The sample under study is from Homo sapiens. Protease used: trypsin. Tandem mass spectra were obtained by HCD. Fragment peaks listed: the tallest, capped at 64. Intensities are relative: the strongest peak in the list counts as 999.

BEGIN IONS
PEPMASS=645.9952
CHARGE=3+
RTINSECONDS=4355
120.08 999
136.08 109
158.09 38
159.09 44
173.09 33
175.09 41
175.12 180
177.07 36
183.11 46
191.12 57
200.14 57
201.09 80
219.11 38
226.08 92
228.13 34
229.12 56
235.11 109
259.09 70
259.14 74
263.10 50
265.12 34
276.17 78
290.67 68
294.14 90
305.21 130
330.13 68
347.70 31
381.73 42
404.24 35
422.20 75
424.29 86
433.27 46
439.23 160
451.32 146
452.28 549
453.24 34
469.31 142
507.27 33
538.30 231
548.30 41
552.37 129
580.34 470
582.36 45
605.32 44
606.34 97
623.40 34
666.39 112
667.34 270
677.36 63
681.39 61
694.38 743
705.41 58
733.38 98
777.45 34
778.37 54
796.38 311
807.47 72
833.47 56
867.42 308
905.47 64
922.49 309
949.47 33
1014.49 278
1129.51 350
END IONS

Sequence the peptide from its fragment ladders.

The precursor m/z of 645.9952 at charge 3+ translates to a neutral mass of 1934.964 Da.

The y-ion series, read from the C-terminus, with a start of 19.018 (water plus a proton):
y1 175.12: +156.10 = R
y2 276.17: +101.05 = T
y3 439.23: +163.06 = Y
y4 538.30: +99.07 = V
y5 667.34: +129.04 = E
y6 796.38: +129.04 = E
y7 867.42: +71.04 = A
y8 1014.49: +147.07 = F
y9 1129.51: +115.02 = D
Difference between MH+ and the last y ion: 806.46 = residues not identified by this step

Starting from a proton (1.007), the b series reads from the N-terminus:
b1 452.28: +451.27 = F with the terminal +304.21
b2 580.34: +128.06 = Q
b3 694.38: +114.04 = N
b4 807.47: +113.09 = L/I
b5 922.49: +115.02 = D

It matches [+304.2071]-FQNIDFAEEVYTR, which is 1934.970 Da by calculation. The mass differences alone cannot distinguish L from I.

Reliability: secure, 99%
Assignments: 175.12 y1+, 276.17 y2+, 439.23 y3+, 538.30 y4+, 667.34 y5+, 796.38 y6+, 867.42 y7+, 1014.49 y8+, 1129.51 y9+, 452.28 b1+, 580.34 b2+, 694.38 b3+, 807.47 b4+, 922.49 b5+, 158.09 y1-NH3+, 259.14 y2-NH3+, 422.20 y3-NH3+, 778.37 y6-H2O+, 677.36 b3-NH3+, 905.47 b5-NH3+, 424.29 a1+, 666.39 a3+, 173.09 internal-AE-CO, 191.12 internal-FA-CO, 200.14 internal-NI-CO, 201.09 internal-AE, 219.11 internal-FA, 228.13 internal-NI, 229.12 internal-ID, 235.11 internal-DF-CO, 259.09 internal-EE, 263.10 internal-DF, 265.12 internal-YT, 330.13 internal-AEE, 120.08 imm F, 136.08 imm Y, 305.21 intact tag